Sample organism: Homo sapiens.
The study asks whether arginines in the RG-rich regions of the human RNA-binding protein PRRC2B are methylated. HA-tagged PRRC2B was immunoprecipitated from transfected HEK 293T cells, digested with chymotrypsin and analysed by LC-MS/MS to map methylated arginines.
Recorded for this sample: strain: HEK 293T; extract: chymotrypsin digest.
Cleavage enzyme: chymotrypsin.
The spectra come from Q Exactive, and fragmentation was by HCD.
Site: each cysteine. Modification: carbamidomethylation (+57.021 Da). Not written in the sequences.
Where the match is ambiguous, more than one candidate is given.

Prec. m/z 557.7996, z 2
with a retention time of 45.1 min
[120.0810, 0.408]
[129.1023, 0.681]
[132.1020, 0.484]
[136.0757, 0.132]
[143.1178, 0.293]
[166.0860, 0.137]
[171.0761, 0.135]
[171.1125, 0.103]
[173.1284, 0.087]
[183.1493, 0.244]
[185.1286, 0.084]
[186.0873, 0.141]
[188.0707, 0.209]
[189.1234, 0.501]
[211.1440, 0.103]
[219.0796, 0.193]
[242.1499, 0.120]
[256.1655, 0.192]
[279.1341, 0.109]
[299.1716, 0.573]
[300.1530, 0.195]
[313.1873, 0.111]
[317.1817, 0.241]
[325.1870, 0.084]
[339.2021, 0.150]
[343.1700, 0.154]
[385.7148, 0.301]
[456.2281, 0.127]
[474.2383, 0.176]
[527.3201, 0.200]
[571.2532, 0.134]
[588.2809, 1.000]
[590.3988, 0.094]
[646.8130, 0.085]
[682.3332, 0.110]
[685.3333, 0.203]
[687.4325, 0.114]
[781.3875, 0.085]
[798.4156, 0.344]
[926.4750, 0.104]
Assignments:
588.2809: b5
299.1716: y3-H2O
189.1234: y2
132.1020: y1
798.4156: b7
183.1493: internal-PI-CO
317.1817: y3
685.3333: b6
527.3201: y5
300.1530: y3-NH3
219.0796: a2
474.2383: b4
343.1700: b6^2
339.2021: internal-PIQ
186.0873: internal-QG
571.2532: b5-NH3
456.2281: b4-H2O
242.1499: internal-IQ
926.4750: b8
171.1125: y2-H2O
211.1440: internal-PI
781.3875: b7-NH3
325.1870: internal-NPI
What it could be:
* DMKVNPIQGL - 99%
Modified residues: none; Calculated monoisotopic mass: 1113.5852 Da; Precursor mass error: -0.5 ppm; Share of listed intensity explained: 63%; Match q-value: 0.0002; Neutral mass: 1113.585 Da; Stretches of unproven order: D1-V4